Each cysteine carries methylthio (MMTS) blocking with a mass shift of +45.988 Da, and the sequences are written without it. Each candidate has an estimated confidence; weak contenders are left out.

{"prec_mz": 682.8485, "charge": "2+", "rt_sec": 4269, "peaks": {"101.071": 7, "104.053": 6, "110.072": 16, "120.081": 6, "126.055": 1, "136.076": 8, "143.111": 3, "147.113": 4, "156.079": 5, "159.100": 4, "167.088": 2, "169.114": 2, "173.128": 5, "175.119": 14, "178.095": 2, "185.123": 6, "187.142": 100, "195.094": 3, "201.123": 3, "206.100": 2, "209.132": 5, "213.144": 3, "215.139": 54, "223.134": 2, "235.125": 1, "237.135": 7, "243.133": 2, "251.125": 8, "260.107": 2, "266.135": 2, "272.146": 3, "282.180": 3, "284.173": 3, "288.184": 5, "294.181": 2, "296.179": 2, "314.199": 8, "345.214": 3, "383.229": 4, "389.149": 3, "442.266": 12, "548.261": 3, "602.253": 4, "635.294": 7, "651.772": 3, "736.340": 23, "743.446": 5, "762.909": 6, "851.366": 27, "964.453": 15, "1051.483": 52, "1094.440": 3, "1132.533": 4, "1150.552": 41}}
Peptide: TIVSLDTSQMNR - 0.99
Modified residues: none
Chemical formula: C55H97N17O21S
Intensity explained: 70%
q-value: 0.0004
Protein match: Alkylglycerone-phosphate synthase (AGPS, F1P5J7)
Species: Gallus gallus
Residues the ladder does not order: T1-I2, Q9-N11
Interpreted peaks:
  101.071 Q immonium
  104.053 M immonium
  173.128 int(SL-CO)
  175.119 y1
  187.142 a2
  201.123 int(SL)
  215.139 b2
  260.107 int(QM)
  383.229 b4-H2O
  548.261 y4
  635.294 y5
  736.340 y6
  851.366 y7
  964.453 y8
  1051.483 y9
  1132.533 y10-H2O
  1150.552 y10

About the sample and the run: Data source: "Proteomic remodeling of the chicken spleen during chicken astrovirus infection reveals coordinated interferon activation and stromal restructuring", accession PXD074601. The sample was obtained from Gallus gallus. Proteolysis: trypsin. The mass spectrometer was Q Exactive.